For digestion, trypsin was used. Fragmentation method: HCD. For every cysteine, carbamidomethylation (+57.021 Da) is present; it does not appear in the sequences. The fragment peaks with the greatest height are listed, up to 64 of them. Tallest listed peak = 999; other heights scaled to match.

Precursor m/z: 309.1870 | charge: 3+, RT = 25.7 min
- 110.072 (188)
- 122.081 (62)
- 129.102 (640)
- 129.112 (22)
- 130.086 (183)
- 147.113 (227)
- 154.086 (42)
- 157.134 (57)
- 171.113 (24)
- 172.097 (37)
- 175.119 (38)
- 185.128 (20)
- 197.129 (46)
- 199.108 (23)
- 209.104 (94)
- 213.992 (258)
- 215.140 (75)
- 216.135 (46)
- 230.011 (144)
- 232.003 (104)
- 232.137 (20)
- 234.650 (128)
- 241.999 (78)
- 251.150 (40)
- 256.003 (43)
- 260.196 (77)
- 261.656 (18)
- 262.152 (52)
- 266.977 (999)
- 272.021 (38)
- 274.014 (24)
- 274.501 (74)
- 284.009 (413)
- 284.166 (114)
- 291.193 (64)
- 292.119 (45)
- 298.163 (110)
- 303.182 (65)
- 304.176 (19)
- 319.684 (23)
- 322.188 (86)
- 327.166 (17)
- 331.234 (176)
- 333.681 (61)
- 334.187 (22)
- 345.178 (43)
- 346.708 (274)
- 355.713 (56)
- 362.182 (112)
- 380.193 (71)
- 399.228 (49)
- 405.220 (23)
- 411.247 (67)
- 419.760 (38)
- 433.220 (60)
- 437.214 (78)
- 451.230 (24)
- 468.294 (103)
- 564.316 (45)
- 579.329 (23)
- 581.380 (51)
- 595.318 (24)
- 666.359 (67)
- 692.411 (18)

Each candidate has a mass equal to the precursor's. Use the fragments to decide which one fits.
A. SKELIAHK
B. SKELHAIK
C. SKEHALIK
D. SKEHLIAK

Answer: B, SKELHAIK.

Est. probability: 99%
Peak annotations: 147.113: y1; 260.196: y2; 331.234: y3; 468.294: y4; 234.650: y4++; 581.380: y5; 291.193: y5++; 355.713: y6++; 419.760: y7++; 216.135: b2; 345.178: b3; 595.318: b5; 298.163: b5++; 666.359: b6; 333.681: b6++; 129.102: y1-H2O; 130.086: y1-NH3; 692.411: y6-H2O; 346.708: y6-H2O++; 411.247: y7-NH3++; 199.108: b2-NH3; 327.166: b3-H2O; 303.182: p-H2O+++; 322.188: int LHA; 362.182: int ELH-H2O; 380.193: int ELH; 451.230: int ELHA; 110.072: imm(H)